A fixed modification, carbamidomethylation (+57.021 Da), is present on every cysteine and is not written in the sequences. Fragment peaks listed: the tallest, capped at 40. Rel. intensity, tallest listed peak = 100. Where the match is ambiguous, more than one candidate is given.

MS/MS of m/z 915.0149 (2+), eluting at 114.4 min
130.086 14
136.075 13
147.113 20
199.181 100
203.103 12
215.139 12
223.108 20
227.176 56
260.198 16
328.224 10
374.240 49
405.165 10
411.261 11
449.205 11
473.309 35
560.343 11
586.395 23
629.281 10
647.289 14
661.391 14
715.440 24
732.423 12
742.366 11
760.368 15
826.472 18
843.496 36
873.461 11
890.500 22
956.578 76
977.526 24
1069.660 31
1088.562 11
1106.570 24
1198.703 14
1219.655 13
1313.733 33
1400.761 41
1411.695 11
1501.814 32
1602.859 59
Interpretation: IITTSDEILQELVNLK (99%)
Error: -2.2 ppm
Matched intensity: 79%
Backbone bonds with an ion: 14 of 15
Source protein: Flagellar basal-body rod protein FlgG (flgG, P23446)
Peak identities:
- 130.086: y1-NH3
- 147.113: y1
- 199.181: a2
- 203.103: internal TT
- 215.139: internal IT
- 227.176: b2
- 260.198: y2
- 328.224: b3
- 374.240: y3
- 405.165: internal TTSD
- 411.261: b4-H2O
- 473.309: y4
- 586.395: y5
- 715.440: y6
- 742.366: b7-H2O
- 760.368: b7
- 826.472: y7-NH3
- 843.496: y7
- 873.461: b8
- 956.578: y8
- 1069.660: y9
- 1198.703: y10
- 1313.733: y11
- 1400.761: y12
- 1501.814: y13
- 1602.859: y14

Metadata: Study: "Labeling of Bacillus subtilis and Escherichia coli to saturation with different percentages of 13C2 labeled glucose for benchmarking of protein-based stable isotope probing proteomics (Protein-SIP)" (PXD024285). Species listed for the study: Escherichia coli and Bacillus subtilis subsp. subtilis 6051-HGW. Conditions of this sample: strain: ATCC 6051; material: cells; medium: Bacillus minimal medium with glucose; treatment: glucose-2-13C labeling; dose: 0% 13C2 glucose (natural abundance). Peptides were generated by digestion with trypsin. The mass spectrometer used was Q Exactive Plus, with HCD as the fragmentation method.